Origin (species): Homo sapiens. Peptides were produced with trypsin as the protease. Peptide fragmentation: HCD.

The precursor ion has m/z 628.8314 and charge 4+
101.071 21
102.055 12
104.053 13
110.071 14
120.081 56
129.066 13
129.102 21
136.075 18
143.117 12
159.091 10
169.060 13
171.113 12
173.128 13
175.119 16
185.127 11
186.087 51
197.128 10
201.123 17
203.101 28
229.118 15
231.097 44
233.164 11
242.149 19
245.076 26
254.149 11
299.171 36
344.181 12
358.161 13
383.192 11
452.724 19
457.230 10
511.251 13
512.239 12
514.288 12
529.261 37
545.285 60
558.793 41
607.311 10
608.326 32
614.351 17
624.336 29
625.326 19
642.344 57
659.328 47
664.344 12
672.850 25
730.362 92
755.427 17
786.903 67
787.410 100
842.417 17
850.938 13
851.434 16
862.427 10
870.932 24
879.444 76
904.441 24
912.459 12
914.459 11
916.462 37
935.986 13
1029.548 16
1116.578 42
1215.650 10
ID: TELQGLIGQLDEVSLEKNPC[+57.0215]IR
Conf.: 99%
Backbone bonds with an ion: 16 of 21
Protein: BAG family molecular chaperone regulator 5 (BAG5, Q9UL15)
Position in protein: 308-329
Taxon: Homo sapiens
Order taken from the database: T1-E2, Q4-G5, E16-K17, P19-I21
What each peak is: immonium Q (101.071); immonium E (102.055); int. GL-CO (143.117); int. GL (171.113); int. SL-CO (173.128); y1 (175.119); int. QG (186.087); int. SL (201.123); a2 (203.101); int. LD (229.118); b2 (231.097); int. LQ (242.149); int. DE (245.076); int. LQG (299.171); b3 (344.181); int. LDE (358.161); int. LDEV (457.230); b5-H2O (511.251); b5-NH3 (512.239); b5 (529.261); y4 (545.285); y9^2 (558.793); y10^2 (608.326); a6 (614.351); b6 (642.344); y5 (659.328); y11^2 (672.850); y12^2 (730.362); b7 (755.427); y13^2 (786.903); y13^2+i (787.410); y14-NH3^2 (842.417); y14^2 (850.938); y14^2+i (851.434); y15-NH3^2 (870.932); y15^2 (879.444); y7 (916.462); y16^2 (935.986); y8 (1029.548); y9 (1116.578); y10 (1215.650)